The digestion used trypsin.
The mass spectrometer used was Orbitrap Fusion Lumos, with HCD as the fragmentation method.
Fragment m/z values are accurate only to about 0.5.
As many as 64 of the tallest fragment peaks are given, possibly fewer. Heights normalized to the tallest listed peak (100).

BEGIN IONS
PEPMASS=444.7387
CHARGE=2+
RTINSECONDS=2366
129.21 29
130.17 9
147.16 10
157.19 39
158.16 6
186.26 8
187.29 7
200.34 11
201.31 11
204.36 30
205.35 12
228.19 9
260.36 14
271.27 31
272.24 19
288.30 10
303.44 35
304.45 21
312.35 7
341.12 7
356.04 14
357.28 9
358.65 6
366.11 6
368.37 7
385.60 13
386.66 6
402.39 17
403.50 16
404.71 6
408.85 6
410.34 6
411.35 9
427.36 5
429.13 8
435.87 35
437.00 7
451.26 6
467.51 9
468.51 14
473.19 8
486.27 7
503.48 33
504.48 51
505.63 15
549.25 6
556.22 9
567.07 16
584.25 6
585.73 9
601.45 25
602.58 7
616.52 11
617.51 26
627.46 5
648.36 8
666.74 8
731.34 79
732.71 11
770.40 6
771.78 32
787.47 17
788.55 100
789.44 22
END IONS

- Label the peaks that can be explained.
  385.60 y3; 732.71 y6; 504.48 b4; 157.19 y1-H2O; 368.37 y3-NH3; 468.51 y4-H2O; 129.21 a1; 617.51 y5 or b5; 435.87 precursor-H2O^2+; 505.63 b4 isotope

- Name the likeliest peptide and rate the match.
  RDMTIPR (confidence 85%); or TWQANLR (confidence 10%)

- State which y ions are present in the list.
  y3 and y6.

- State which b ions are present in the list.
  b4.

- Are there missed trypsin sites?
  1, namely after R1.